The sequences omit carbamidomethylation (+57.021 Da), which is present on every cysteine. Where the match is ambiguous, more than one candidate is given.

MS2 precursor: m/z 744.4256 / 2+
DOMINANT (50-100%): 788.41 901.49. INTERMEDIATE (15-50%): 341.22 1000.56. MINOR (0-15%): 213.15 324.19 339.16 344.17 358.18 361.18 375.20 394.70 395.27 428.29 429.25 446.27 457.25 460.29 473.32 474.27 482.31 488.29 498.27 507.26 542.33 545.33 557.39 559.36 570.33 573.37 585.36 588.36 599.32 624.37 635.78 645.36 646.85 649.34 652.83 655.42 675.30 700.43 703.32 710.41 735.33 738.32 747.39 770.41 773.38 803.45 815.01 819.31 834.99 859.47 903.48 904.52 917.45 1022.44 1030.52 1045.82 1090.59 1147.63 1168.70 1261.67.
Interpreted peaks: y4 = 446.27, y7 +PNM = 788.41, y7^2 = 394.70, y8 +L = 901.49, y9 +V = 1000.56, y10 +F = 1147.63, y11 +N = 1261.67, b3 +LLN = 341.22, b4 +F = 488.29, b6 +VL = 700.43, y4-NH3 = 429.25, y7-H2O = 770.41, b3-NH3 = 324.19, b5-NH3 = 570.33, a4 = 460.29, int(NFV) = 361.18, int(LNF) = 375.20, int(LNFV) = 474.27
Candidate peptides:
1) LLNFVLPNMTLGR (confidence 0.99)
PTMs: none | Calculated monoisotopic mass: 1486.8330 Da | Cleavages seen: 6 of 12 | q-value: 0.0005 | From protein: Monoglyceride lipase (Mgll, O35678) | Taxon: Mus musculus | Measured neutral mass: 1486.837 Da | Residues the ladder does not order: P7-M9, T10-R13

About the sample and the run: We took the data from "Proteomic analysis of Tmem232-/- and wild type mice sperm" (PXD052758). organism=Mus musculus. Conditions of this sample: material: sperm from caudal epididymis; time: 8 weeks old; multiplexed genotypes: Tmem232 knockout and wild type. Digested with trypsin. The measurements were made on timsTOF Pro. Fragments with a clear isotope pattern were recalculated as singly charged ions.